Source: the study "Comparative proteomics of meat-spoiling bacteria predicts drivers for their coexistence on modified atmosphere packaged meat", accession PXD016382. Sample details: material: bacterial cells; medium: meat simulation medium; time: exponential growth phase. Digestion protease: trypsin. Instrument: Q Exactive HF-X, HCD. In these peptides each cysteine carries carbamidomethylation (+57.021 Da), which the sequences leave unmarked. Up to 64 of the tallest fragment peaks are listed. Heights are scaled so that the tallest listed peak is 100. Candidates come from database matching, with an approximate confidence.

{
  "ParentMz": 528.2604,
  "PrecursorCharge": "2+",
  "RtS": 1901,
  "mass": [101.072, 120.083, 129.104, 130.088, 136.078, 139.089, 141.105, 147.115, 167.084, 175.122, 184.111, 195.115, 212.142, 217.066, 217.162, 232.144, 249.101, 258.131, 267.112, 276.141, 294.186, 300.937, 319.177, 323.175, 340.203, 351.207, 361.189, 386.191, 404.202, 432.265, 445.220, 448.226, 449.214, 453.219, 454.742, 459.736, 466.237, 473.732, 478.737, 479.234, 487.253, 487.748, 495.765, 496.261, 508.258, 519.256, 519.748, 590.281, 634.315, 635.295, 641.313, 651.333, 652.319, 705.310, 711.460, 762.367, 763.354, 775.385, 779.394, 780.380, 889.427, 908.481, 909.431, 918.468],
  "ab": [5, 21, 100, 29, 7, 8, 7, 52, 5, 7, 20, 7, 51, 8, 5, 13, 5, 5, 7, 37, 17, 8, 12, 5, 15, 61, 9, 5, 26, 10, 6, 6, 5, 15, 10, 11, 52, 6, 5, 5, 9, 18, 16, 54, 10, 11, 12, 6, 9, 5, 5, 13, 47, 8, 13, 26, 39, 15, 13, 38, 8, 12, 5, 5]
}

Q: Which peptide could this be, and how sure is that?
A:
1) M[Oxidation]KQWN[Deamidated]GFK [0.99]

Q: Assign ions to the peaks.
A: 101.072 is immonium Q | 120.083 is immonium F | 129.104 is y1-18 | 130.088 is y1-17 | 147.115 is y1 | 212.142 is b2-64 | 258.131 is b2-18 | 276.141 is b2 | 294.186 is y2 | 340.203 is b3-64 | 351.207 is y3 | 386.191 is b3-18 | 404.202 is b3 | 448.226 is y4-18 | 449.214 is y4-17 | 454.742 is y7^2 | 466.237 is y4 | 496.261 is precursor-64^2 | 519.256 is precursor-18^2 | 519.748 is precursor-17^2 | 590.281 is b4 | 635.295 is y5-17 | 641.313 is b5-64 | 652.319 is y5 | 705.310 is b5 | 763.354 is y6-17 | 780.380 is y6 | 908.481 is y7